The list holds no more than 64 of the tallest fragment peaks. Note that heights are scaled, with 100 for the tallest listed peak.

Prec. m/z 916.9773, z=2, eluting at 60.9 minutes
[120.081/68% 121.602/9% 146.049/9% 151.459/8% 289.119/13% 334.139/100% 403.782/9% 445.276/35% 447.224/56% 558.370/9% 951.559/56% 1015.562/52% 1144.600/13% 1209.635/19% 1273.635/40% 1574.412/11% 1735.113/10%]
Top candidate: DAFLIEEPM(ox)AAAIGAGLK (confidence 90%)
PTMs: oxidation on M9
Molecular formula: C82H133N19O26S
Bonds covered: 6 of 17
From protein: Cell shape-determining protein MreB (mreB2, Q18B05)
Residues: 141-158
Observed mass: 1831.940 Da
Stretches of unproven order: D1-F3, P8-I13, G14-K18
Assignments: 120.08 is imm F, 334.14 is b_3, 445.28 is y_5, 447.22 is b_4, 951.56 is y_11-CH4SO, 1015.56 is y_11, 1144.60 is y_12, 1273.64 is y_13

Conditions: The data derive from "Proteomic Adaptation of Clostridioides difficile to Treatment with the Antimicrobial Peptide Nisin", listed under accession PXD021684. The sample was taken from Clostridioides difficile 630. The study follows the proteome of Clostridioides difficile 630Δerm adapting to a sublethal dose of the antimicrobial peptide nisin. Cultures in three biological replicates were sampled before treatment and 90 and 180 min after nisin addition. Cytosolic and membrane-enriched fractions were analysed separately by gel-based LC-MS/MS. Protease for the digest: trypsin. Ions fragmented via HCD.